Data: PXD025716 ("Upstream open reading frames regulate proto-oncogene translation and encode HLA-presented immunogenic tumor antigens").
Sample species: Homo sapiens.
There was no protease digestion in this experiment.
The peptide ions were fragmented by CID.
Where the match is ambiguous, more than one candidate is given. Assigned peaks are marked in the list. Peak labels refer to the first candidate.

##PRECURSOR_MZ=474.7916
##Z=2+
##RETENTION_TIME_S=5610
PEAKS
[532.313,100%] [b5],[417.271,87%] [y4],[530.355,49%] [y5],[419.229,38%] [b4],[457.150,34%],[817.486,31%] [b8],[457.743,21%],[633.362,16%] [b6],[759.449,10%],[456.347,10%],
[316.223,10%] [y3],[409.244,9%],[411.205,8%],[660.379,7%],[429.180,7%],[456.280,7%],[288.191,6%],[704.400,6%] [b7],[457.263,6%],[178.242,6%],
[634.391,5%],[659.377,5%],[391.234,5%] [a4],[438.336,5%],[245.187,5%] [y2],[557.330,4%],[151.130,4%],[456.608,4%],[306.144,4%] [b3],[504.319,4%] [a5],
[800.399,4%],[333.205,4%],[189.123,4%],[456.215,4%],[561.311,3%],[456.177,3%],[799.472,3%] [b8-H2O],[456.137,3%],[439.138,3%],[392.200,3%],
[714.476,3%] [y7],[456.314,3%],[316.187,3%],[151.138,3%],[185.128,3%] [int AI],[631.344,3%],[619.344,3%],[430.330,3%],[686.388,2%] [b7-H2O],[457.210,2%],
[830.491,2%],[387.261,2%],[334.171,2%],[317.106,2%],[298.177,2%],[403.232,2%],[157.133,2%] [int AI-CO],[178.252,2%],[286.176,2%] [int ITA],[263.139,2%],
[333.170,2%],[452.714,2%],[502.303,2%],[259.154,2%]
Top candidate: AYAIITALL (probable, 95%)
PTMs: none; Elemental formula: C46H77N9O12; Monoisotopic mass: 947.5692 Da; Precursor error: -0.5 ppm; Bond coverage: 7 of 8; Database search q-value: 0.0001; From protein: Sodium/hydrogen exchanger 9 (SLC9A9, Q8IVB4); Organism: Homo sapiens